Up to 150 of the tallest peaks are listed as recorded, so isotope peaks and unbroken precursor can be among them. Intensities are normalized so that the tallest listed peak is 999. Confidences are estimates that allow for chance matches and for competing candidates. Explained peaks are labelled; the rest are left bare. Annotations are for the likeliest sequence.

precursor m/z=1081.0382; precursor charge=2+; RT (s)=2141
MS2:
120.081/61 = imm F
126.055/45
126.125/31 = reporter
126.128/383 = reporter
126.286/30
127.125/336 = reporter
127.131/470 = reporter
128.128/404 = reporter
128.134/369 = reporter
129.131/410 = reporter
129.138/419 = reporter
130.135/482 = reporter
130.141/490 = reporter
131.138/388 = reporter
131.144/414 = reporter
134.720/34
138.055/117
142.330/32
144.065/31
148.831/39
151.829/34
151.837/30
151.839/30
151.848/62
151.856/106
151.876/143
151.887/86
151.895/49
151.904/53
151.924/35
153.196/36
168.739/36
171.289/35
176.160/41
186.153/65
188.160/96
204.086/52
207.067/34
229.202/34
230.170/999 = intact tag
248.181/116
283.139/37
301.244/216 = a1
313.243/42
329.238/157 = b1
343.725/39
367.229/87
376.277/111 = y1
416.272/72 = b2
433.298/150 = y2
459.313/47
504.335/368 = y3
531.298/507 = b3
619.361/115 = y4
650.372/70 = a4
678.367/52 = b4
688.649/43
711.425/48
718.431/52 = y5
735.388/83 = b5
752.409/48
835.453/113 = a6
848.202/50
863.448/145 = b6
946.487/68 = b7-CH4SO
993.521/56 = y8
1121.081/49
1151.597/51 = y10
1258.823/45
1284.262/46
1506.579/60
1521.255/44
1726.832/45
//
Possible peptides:
1. [TMT6plex]-VSDFGQM[Oxidation]ASGMSVDAGK[TMT6plex] | 0.99
Modifications: a TMT 6/10/11-plex tag on the N-terminus, oxidation on M7 and a TMT 6/10/11-plex tag on K17
Formula: C85[13C]8H151N21[15N]2O31S2
Calculated monoisotopic mass: 2160.0597 Da
Mass error: +1.0 ppm
Intensity explained: 78%
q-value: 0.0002
From protein: Microtubule-associated protein 2 (Map2, P15146)

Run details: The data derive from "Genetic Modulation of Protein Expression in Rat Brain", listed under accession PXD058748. Sampled organism(s): Rattus norvegicus. Sample conditions: material: whole brain. The proteins had been digested by trypsin. The measurements used Orbitrap Fusion as the mass spectrometer and HCD for fragmentation.